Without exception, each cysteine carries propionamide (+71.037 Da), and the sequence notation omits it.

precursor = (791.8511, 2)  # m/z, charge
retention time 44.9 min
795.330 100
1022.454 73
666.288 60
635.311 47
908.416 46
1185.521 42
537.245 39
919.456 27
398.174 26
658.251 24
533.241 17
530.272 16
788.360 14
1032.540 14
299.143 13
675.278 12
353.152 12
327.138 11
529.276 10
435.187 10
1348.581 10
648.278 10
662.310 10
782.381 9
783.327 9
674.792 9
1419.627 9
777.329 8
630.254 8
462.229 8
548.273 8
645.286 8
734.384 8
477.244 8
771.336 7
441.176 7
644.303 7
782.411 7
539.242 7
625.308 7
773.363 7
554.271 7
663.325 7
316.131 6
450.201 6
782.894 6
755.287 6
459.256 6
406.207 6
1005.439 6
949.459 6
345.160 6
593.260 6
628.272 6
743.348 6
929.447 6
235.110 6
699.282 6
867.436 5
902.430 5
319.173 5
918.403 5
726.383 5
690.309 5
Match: YAYYNLEESCTR
Posterior probability: 0.99
Mods: only the fixed ones
Molecular formula: C69H99N17O24S
Theoretical neutral mass: 1581.6770 Da
Precursor mass error: +6.7 ppm
Bond coverage: 8 of 11
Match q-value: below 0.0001
Cleavage: one end was not made by the enzyme
Residues whose order the peaks leave open: S9-R12
Annotated peaks:
b2	235.110
b3	398.174
internal-YYN	441.176
y4	537.245
y9++	593.260
y5-H2O	648.278
b5-NH3	658.251
y5	666.288
y10++	674.792
b5	675.278
b6-NH3	771.336
y6-H2O	777.329
precursor-NH3++	783.327
b6	788.360
y6	795.330
y7	908.416
y8-NH3	1005.439
y8	1022.454
y9	1185.521
y10	1348.581
y11	1419.627

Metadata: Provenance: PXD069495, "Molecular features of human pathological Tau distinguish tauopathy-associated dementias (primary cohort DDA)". The sample was prepared from Homo sapiens. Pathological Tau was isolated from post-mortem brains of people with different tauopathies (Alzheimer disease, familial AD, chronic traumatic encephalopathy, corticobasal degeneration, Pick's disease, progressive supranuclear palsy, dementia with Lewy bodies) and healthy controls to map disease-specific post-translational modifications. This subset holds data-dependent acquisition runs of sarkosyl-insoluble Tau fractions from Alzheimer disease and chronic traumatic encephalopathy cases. The sample: material: cerebral cortex; clinical group: Alzheimer disease; extract: sarkosyl-insoluble fraction. Proteolysis: trypsin. Spectrometer: timsTOF Pro.